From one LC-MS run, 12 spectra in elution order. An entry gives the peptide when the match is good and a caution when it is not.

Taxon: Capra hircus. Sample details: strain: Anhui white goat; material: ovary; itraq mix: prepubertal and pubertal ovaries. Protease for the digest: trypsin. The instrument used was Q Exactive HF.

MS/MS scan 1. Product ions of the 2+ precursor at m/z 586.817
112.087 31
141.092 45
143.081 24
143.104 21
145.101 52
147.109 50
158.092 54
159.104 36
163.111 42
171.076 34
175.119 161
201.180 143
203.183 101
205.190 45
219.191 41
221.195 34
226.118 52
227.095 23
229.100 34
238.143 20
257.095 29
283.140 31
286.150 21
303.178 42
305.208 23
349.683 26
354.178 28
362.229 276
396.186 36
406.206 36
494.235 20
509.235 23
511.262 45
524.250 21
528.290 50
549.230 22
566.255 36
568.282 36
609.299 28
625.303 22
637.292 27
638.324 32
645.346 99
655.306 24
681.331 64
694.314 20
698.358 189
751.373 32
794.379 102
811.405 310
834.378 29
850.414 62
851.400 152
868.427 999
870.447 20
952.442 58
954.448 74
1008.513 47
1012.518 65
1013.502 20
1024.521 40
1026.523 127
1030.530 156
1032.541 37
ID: (itraq8)-GP(ox)P(ox)GPQGAR (prob. 60%); else none of these (prob. 40%)
Annotated peaks:
  175.119 y1
  303.178 y3
  528.290 y5
  698.358 y7
  349.683 y7 2+
  811.405 y8
  406.206 y8 2+
  362.229 b1
  645.346 b4
  158.092 y1-NH3
  286.150 y3-NH3
  511.262 y5-NH3
  568.282 y6-NH3
  681.331 y7-NH3
  794.379 y8-NH3
  283.140 int GPQ
  354.178 int PQGA
  396.186 int P(ox)GPQ
  509.235 int P(ox)P(ox)GPQ
  566.255 int P(ox)P(ox)GPQG
  112.087 imm. R-NH3

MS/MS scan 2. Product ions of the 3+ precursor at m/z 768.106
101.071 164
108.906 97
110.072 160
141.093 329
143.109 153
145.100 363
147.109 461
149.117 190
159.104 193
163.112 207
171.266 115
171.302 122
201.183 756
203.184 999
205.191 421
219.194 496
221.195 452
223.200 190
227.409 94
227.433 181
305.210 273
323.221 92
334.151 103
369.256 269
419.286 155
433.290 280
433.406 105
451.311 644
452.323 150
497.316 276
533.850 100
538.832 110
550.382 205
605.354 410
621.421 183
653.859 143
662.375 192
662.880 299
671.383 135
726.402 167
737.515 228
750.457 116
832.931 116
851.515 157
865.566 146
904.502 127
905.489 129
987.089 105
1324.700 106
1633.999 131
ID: (itraq8)-K(itraq8)QQTN(deam)NQTEAVK(itraq8) (prob. 95%)
Elemental formula: C77[13C]21H168N27[15N]3O32; Theoretical neutral mass: 2301.3057 Da
Annotated peaks:
  451.311 y1
  550.382 y2
  621.421 y3
  750.457 y4
  851.515 y5
  737.515 b1
  369.256 b1 2+
  865.566 b2
  433.290 b2 2+
  497.316 b3 2+
  605.354 b5 2+
  662.375 b6 2+
  726.402 b7 2+
  538.832 b4-H2O 2+
  653.859 b6-NH3 2+
  832.931 b9-NH3 2+
  101.071 imm. Q
  305.210 tag ion
  662.880 b6 2+ M+1

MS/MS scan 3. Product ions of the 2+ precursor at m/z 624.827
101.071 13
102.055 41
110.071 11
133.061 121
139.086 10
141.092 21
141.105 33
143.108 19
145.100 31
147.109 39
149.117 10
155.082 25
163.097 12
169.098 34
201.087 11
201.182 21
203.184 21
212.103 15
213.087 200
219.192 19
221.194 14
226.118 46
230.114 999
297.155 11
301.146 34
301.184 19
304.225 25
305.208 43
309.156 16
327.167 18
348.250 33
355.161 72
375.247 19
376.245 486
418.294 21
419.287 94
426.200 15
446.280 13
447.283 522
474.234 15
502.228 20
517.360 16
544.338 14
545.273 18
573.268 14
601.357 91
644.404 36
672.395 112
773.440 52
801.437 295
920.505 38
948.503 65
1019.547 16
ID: (itraq8)-AAPGAEFAPN (prob. 99%)
Elemental formula: C49[13C]7H85N14[15N]O17; Theoretical neutral mass: 1247.6453 Da
Annotated peaks:
  133.061 y1
  230.114 y2
  301.146 y3
  376.245 b1
  447.283 b2
  544.338 b3
  601.357 b4
  672.395 b5
  801.437 b6
  948.503 b7
  1019.547 b8
  212.103 y2-H2O
  213.087 y2-NH3
  348.250 a1
  419.287 a2
  644.404 a5
  773.440 a6
  920.505 a7
  155.082 int PG
  169.098 int AP
  201.087 int AE
  226.118 int APG
  297.155 int APGA
  355.161 int PGAE
  502.228 int PGAEF
  573.268 int PGAEFA
  102.055 imm. E
  305.208 tag ion

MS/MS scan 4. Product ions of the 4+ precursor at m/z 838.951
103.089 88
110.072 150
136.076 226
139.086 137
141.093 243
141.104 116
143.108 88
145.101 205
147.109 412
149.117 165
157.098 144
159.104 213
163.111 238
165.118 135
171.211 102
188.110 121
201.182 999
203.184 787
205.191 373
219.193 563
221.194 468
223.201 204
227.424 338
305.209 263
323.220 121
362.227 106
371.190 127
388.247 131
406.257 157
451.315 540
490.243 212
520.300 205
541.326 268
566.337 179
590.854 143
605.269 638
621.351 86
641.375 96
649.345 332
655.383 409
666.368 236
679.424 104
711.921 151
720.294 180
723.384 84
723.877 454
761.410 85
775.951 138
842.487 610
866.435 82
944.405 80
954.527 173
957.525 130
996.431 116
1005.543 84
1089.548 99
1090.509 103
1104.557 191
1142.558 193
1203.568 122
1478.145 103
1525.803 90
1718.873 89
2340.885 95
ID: (itraq8)-TNEK(itraq8)VELQELNDRFAN(deam)YIDK(itraq8) (prob. 50%); else (itraq8)-TNEK(itraq8)VELQELN(deam)DRFANYIDK(itraq8) (prob. 45%)
The peaks do not settle the modification site.
Protein: Vimentin (VIM, A0A8C2RW95); Location: 115-134
Annotated peaks (top candidate):
  451.315 y1
  566.337 y2
  679.424 y3
  842.487 y4
  957.525 y5
  666.368 y8 2+
  723.877 y9 2+
  406.257 b1
  520.300 b2
  649.345 b3
  541.326 b4 2+
  590.854 b5 2+
  655.383 b6 2+
  711.921 b7 2+
  775.951 b8 2+
  621.351 a3
  371.190 int ELQ
  136.076 imm. Y
  305.209 tag ion

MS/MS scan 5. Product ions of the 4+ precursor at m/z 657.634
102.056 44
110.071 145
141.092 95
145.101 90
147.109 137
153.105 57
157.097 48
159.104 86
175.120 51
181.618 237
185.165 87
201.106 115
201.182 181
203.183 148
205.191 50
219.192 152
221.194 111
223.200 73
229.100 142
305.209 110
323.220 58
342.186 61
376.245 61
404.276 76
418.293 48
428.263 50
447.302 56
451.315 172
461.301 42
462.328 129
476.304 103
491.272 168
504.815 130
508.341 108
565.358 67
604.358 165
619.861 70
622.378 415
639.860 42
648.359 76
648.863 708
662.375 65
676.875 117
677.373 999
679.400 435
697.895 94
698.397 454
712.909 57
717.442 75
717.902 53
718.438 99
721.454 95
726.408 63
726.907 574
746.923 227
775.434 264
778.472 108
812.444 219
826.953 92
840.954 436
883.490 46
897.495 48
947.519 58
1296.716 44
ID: (itraq8)-VK(itraq8)D(cam)TEDVPMILVGNK(itraq8) (prob. 35%); else (itraq8)-VK(itraq8)DTEDVPM(cam)ILVGNK(itraq8) (prob. 15%); else (itraq8)-VK(itraq8)DTE(cam)DVPMILVGNK(itraq8) (prob. 10%); else none of these (prob. 40%)
The peaks do not settle the modification site.
Annotated peaks (top candidate):
  451.315 y1
  565.358 y2
  622.378 y3
  721.454 y4
  404.276 b1
  504.815 b3 2+
  619.861 b5 2+
  677.373 b6 2+
  726.907 b7 2+
  775.434 b8 2+
  840.954 b9 2+
  897.495 b10 2+
  717.902 b7-H2O 2+
  102.056 imm. E
  305.209 tag ion

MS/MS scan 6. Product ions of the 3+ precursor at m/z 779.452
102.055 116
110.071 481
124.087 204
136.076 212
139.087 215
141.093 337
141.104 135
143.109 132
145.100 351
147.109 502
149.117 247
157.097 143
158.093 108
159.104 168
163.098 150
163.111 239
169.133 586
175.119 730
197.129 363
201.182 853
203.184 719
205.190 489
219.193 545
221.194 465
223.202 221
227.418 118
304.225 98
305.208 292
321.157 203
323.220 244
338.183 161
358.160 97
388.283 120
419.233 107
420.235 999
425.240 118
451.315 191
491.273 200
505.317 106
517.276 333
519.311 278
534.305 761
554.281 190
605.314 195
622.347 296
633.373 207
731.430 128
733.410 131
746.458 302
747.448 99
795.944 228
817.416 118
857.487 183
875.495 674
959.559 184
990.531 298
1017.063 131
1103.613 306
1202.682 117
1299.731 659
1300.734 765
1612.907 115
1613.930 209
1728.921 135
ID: (itraq8)-N(deam)ANK(itraq8)PVLDEIVPVYR (prob. 98%)
Elemental formula: C92[13C]14H174N26[15N]2O30; Theoretical neutral mass: 2335.3361 Da
Annotated peaks:
  175.119 y1
  338.183 y2
  534.305 y4
  633.373 y5
  746.458 y6
  875.495 y7
  990.531 y8
  1103.613 y9
  1202.682 y10
  1299.731 y11
  420.235 b1
  491.273 b2
  605.314 b3
  519.311 b4 2+
  731.430 b8 2+
  795.944 b9 2+
  158.093 y1-NH3
  321.157 y2-NH3
  517.276 y4-NH3
  857.487 y7-H2O
  358.160 int LDE
  425.240 int PVLD
  554.281 int PVLDE
  102.055 imm. E
  136.076 imm. Y
  1300.734 y11 M+1

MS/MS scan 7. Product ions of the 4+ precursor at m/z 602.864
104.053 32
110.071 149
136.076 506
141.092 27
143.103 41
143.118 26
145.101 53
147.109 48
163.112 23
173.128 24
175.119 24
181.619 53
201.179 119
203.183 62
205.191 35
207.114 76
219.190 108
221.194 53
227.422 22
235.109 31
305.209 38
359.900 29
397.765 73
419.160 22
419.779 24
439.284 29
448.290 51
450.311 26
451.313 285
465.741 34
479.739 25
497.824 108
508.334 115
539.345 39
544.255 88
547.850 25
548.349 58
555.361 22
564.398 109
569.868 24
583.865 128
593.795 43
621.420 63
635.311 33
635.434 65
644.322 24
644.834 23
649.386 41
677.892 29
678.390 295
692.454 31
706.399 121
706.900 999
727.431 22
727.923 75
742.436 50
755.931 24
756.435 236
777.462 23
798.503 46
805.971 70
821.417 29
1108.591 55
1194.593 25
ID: unassigned

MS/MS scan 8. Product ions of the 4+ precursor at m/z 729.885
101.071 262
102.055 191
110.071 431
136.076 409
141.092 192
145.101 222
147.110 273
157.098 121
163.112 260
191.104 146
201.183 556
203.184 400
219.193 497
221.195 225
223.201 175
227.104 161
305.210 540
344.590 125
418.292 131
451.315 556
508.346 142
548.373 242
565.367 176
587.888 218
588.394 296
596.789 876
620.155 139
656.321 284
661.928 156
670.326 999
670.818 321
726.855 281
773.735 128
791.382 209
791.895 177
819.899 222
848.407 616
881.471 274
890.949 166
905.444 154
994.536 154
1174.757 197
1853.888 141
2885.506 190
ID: (itraq8)-RDENVC(cam)NFLEGGLLIGGSDNK(itraq8) with an M+1 precursor (prob. 99%)
Elemental formula: C110[13C]14H203N35[15N]2O41S; Theoretical neutral mass: 2914.5068 Da; Protein: Adaptor related protein complex 3 subunit sigma 1 (AP3S1, A0A452DPL8); Location: 42-62
Annotated peaks:
  451.315 y1
  565.367 y2
  881.471 y6
  994.536 y7
  596.789 b7 2+
  670.326 b8 2+
  726.855 b9 2+
  791.382 b10 2+
  819.899 b11 2+
  848.407 b12 2+
  102.055 imm. E

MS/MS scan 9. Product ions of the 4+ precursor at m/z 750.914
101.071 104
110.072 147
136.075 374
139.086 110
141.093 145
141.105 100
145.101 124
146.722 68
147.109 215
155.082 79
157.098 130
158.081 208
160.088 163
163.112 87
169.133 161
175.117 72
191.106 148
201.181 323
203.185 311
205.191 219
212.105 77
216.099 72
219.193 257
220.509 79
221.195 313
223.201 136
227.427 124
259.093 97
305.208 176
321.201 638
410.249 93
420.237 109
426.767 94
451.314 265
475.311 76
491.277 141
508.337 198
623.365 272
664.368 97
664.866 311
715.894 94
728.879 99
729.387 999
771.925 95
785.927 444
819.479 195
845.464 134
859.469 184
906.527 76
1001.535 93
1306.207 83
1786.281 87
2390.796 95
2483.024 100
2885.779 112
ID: (itraq8)-DK(itraq8)PTYDEIFYTLSPVN(deam)GK(itraq8) (prob. 99%)
Elemental formula: C117[13C]21H214N29[15N]3O41; Theoretical neutral mass: 2999.6260 Da
Annotated peaks:
  451.314 y1
  508.337 y2
  623.365 y3
  819.479 y5
  410.249 y5 2+
  906.527 y6
  715.894 y10 2+
  420.237 b1
  426.767 b2 2+
  664.866 b6 2+
  729.387 b7 2+
  785.927 b8 2+
  859.469 b9 2+
  136.075 imm. Y

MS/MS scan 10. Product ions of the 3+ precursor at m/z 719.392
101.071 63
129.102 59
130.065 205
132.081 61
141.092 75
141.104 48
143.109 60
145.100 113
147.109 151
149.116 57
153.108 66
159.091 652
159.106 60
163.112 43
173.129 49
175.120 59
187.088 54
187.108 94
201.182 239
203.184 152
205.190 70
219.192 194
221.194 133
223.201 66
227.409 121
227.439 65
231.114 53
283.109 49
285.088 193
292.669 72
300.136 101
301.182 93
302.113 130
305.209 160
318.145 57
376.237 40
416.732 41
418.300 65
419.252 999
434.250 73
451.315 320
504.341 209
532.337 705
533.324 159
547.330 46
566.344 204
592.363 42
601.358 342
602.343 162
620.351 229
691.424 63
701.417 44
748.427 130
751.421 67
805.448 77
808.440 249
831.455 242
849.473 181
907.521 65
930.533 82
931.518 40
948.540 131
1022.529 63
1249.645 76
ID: (itraq8)-NIS(-h2o)FTVWDVGGQDK(itraq8) (prob. 80%); else (itraq8)-NISFT(-h2o)VWDVGGQDK(itraq8) (prob. 5%)
The peaks do not settle the modification site.
Annotated peaks (top candidate):
  451.315 y1
  566.344 y2
  751.421 y4
  808.440 y5
  907.521 y6
  1022.529 y7
  419.252 b1
  532.337 b2
  601.358 b3
  748.427 b4
  849.473 b5
  948.540 b6
  1249.645 b8
  831.455 b5-H2O
  930.533 b6-H2O
  931.518 b6-NH3
  504.341 a2
  302.113 int WD
  318.145 int S(-h2o)FT
  101.071 imm. Q
  159.091 imm. W
  305.209 tag ion

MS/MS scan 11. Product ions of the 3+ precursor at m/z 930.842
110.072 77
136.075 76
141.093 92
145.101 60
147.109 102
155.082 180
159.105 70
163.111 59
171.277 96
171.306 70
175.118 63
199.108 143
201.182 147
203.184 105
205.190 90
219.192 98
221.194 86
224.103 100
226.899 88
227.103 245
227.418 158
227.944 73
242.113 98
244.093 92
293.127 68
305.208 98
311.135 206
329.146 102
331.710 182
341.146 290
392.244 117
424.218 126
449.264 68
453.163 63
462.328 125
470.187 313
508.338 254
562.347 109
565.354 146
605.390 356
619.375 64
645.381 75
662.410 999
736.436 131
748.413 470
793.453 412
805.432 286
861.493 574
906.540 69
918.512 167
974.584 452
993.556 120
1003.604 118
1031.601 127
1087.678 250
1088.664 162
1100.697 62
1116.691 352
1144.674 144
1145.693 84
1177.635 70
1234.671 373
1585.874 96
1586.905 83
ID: unidentified

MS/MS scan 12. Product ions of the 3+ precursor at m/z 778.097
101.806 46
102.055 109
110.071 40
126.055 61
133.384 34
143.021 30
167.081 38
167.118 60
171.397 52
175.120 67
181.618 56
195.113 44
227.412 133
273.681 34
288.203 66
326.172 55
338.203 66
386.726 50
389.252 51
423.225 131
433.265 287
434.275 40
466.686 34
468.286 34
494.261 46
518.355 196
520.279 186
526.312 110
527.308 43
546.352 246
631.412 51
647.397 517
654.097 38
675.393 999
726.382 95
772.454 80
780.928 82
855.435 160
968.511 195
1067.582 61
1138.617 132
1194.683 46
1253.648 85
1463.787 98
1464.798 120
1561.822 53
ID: unknown